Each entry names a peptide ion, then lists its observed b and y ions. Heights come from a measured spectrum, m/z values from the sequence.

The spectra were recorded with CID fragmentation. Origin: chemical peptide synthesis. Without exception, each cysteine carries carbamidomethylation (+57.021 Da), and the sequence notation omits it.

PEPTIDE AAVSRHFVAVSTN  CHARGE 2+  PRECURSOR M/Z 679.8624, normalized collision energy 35
- 234.108 | 3 <y2>
- 242.150 | 1 <b3>
- 321.140 | 11 <y3>
- 385.209 | 7 <b7^2+>
- 420.209 | 3 <y4>
- 434.743 | 19 <b8^2+>
- 437.725 | 1 <y8^2+>
- 470.262 | 92 <b9^2+>
- 485.283 | 5 <b5>
- 491.246 | 27 <y5>
- 515.775 | 1 <y9^2+>
- 519.796 | 100 <b10^2+>
- 559.291 | 4 <y10^2+>
- 563.312 | 33 <b11^2+>
- 590.314 | 67 <y6>
- 608.825 | 6 <y11^2+>
- 613.836 | 17 <b12^2+>
- 622.342 | 17 <b6>
- 644.344 | 9 <y12^2+>
- 737.383 | 2 <y7>
- 769.410 | 20 <b7>
- 868.479 | 52 <b8>
- 874.442 | 4 <y8>
- 939.516 | 27 <b9>
- 1030.543 | 1 <y9>
- 1038.584 | 68 <b10>
- 1117.575 | 4 <y10>
- 1125.616 | 6 <b11>

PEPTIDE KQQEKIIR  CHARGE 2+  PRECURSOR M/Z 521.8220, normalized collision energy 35
- 175.119 | 21 <y1>
- 257.161 | 7 <b2>
- 257.635 | 10 <b4^2+>
- 288.203 | 14 <y2>
- 378.224 | 10 <b6^2+>
- 385.219 | 17 <b3>
- 393.745 | 7 <y6^2+>
- 401.287 | 28 <y3>
- 457.775 | 100 <y7^2+>
- 529.382 | 28 <y4>
- 642.357 | 7 <b5>
- 658.425 | 21 <y5>
- 755.441 | 7 <b6>
- 786.483 | 76 <y6>
- 868.525 | 17 <b7>
- 914.542 | 45 <y7>

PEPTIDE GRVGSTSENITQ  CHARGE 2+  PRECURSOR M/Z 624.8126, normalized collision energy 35
- 214.130 | 1 <b2>
- 248.124 | 34 <y2>
- 313.198 | 1 <b3>
- 361.208 | 3 <y3>
- 370.220 | 2 <b4>
- 444.712 | 1 <b9^2+>
- 457.252 | 4 <b5>
- 475.251 | 5 <y4>
- 501.254 | 7 <b10^2+>
- 551.778 | 33 <b11^2+>
- 558.299 | 7 <b6>
- 596.302 | 7 <y11^2+>
- 604.294 | 4 <y5>
- 645.331 | 3 <b7>
- 691.326 | 3 <y6>
- 774.374 | 11 <b8>
- 792.373 | 4 <y7>
- 879.405 | 2 <y8>
- 888.417 | 9 <b9>
- 936.427 | 2 <y9>
- 1001.501 | 100 <b10>
- 1035.495 | 3 <y10>
- 1102.549 | 58 <b11>

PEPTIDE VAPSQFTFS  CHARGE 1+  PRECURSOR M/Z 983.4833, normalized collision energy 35
- 483.256 | 2 <b5>
- 629.293 | 2 <y5>
- 630.325 | 7 <b6>
- 731.372 | 16 <b7>
- 813.378 | 100 <y7>
- 878.441 | 56 <b8>
- 884.415 | 1 <y8>